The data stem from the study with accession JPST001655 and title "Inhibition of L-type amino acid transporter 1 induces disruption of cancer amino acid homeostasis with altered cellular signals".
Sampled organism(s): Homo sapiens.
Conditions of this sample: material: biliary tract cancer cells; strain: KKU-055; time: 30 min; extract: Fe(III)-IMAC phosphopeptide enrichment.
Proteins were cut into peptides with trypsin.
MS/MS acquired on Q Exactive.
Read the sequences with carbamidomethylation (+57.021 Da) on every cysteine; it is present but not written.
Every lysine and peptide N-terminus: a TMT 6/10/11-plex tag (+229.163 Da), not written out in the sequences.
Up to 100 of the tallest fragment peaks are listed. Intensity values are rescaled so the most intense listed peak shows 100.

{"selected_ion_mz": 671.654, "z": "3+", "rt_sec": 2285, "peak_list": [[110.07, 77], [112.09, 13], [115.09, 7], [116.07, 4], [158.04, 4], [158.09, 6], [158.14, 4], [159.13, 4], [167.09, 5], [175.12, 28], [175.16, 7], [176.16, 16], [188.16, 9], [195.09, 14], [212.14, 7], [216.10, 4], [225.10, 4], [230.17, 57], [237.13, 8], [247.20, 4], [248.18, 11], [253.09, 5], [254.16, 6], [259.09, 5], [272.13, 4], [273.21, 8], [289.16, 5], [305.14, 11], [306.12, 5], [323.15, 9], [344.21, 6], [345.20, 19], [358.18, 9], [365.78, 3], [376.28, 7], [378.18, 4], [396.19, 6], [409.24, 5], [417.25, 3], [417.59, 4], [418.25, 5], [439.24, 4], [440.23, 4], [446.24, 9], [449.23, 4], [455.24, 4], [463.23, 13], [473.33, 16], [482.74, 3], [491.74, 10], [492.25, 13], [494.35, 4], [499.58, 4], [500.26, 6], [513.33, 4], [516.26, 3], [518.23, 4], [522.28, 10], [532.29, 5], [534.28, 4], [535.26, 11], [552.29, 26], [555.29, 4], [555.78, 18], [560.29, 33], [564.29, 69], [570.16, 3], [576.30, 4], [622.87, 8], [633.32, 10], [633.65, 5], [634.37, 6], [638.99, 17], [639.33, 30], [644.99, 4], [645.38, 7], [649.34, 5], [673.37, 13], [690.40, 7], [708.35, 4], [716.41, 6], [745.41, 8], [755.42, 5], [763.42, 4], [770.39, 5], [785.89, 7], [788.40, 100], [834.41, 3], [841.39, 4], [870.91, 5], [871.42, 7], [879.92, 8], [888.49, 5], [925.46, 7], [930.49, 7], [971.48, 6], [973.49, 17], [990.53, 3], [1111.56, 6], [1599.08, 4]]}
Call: DTNIDHGQPRPPS[+79.9663]NR - almost certain, 99%
Modifications: phosphorylation on S13; Matched intensity: 61%; Cleavages seen: 9 of 14; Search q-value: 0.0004; Source protein: Transcription intermediary factor 1-alpha (TRIM24, O15164); Neutral mass: 2011.940 Da; Residues whose order the peaks leave open: Q8-S13
Marked peaks: imm H at 110.07 | imm R-NH3 at 112.09 | y1-NH3 at 158.09 | internal HG-CO at 167.09 | y1 at 175.12 | internal HG at 195.09 | internal TN at 216.10 | internal DH-CO at 225.10 | whole tag at 230.17 | internal DH at 253.09 | internal PR at 254.16 | y2-NH3 at 272.13 | y2 at 289.16 | internal HGQ at 323.15 | b1 at 345.20 | y3-H3PO4 at 358.18 | a2 at 418.25 | internal GQPR at 439.24 | b2 at 446.24 | y4-H3PO4 at 455.24 | b6++ at 463.23 | b7-H2O++ at 482.74 | b7++ at 491.74 | a3 at 532.29 | y5-H3PO4 at 552.29 | b3 at 560.29 | y10-H3PO4++ at 564.29 | precursor-H3PO4+++ at 638.99 | precursor-H3PO4+++ M+1 at 639.33 | a4 at 645.38 | b4 at 673.37 | b5-H2O at 770.39 | y14-H3PO4++ at 785.89 | b5 at 788.40 | b6 at 925.46 | y9-H3PO4 at 990.53